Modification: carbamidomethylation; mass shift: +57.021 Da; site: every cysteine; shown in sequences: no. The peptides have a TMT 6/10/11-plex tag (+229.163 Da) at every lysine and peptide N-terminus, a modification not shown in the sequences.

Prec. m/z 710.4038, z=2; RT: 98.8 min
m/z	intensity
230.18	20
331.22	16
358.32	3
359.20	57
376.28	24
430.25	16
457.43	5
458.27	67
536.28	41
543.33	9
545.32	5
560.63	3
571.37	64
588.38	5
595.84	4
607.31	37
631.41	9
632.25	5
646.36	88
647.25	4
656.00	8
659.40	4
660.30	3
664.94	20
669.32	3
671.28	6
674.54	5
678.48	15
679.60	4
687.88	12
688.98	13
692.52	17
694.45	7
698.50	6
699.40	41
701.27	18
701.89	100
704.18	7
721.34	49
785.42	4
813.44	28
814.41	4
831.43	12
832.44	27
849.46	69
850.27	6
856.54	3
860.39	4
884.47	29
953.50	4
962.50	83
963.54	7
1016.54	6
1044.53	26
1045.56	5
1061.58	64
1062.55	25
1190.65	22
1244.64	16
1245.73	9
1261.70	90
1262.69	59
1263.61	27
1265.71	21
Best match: EVIQNACK (99%)
Modified residues: only the fixed ones
Elemental formula: C55[13C]8H108N14[15N]2O18S
Calculated monoisotopic mass: 1418.7957 Da
Error: -1.9 ppm
Explained intensity: 57%
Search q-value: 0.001
Order not fixed by the main ion series: none
Fragment matches: y1 at 376.28, y2 at 536.28, y3 at 607.31, y4 at 721.34, y5 at 849.46, y6 at 962.50, y7 at 1061.58, b1 at 359.20, b2 at 458.27, b3 at 571.37, b4 at 699.40, b5 at 813.44, b6 at 884.47, b7 at 1044.53, y1-18 at 358.32, y5-18 at 831.43, y5-17 at 832.44, a1 at 331.22, a2 at 430.25, a3 at 543.33, a5 at 785.42, a6 at 856.54, a7 at 1016.54, p-18(2+) at 701.27, b5 M+1 at 814.41, y5 M+1 at 850.27, y6 M+1 at 963.54, b7 M+1 at 1045.56, y7 M+1 at 1062.55

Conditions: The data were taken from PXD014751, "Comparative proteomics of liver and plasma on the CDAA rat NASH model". The origin of the sample is Rattus norvegicus. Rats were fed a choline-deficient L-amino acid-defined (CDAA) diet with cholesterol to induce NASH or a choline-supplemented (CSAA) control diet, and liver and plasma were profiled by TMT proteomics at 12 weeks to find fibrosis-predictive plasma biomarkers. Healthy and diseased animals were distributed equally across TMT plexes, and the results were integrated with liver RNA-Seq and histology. Experimental condition: strain: Han Wistar (RjHan:WI); time: 12 weeks on diet; diet: CDAA and CSAA animals mixed in one TMT plex. Digestion enzyme: trypsin. For these measurements the instrument was Orbitrap Fusion Lumos and fragmentation was done by CID. Expect fragment mass errors of up to 0.5 m/z.